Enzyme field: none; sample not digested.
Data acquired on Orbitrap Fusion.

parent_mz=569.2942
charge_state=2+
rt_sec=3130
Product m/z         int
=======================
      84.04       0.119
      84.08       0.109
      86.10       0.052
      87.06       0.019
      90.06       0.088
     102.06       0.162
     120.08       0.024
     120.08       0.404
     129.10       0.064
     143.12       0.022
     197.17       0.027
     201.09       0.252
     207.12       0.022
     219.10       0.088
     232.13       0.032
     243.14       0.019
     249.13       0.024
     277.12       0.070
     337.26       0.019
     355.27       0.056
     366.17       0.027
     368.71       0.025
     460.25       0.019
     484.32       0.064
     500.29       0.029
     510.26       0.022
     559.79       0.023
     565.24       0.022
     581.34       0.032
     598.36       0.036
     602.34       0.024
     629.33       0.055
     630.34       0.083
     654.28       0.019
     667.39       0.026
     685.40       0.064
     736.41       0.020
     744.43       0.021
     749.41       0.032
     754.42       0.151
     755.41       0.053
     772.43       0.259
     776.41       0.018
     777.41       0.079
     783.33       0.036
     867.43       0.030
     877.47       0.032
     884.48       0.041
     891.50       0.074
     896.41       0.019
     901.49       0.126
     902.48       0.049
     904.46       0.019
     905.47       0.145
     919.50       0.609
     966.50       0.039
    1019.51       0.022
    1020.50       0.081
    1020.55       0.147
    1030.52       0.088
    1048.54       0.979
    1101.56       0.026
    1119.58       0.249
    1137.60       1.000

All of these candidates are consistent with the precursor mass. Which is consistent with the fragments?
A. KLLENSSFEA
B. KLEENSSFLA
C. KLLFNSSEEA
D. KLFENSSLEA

A (KLLENSSFEA).

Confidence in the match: firm, 99%
Matched peaks: y1 (90.06) | y2 (219.10) | y3 (366.17) | y6 (654.28) | y7 (783.33) | y8 (896.41) | b3 (355.27) | b4 (484.32) | b5 (598.36) | b6 (685.40) | b7 (772.43) | b8 (919.50) | b8++ (460.25) | b9 (1048.54) | y2-H2O (201.09) | b3-H2O (337.26) | b5-NH3 (581.34) | b6-H2O (667.39) | b7-H2O (754.42) | b8-H2O (901.49) | b8-NH3 (902.48) | a7 (744.43) | a8 (891.50) | a9 (1020.55) | p (1137.60) | internal LE (243.14) | internal FE-CO (249.13) | internal FE (277.12) | immonium E-H2O (84.04) | immonium K-NH3 (84.08) | immonium L/I (86.10) | immonium N (87.06) | immonium E (102.06) | immonium F (120.08)
Likely also present: RLTEEFQNV [z=2] - y2 (232.13) | b4 (500.29) | b5 (629.33) | b6 (776.41) | b7 (904.46)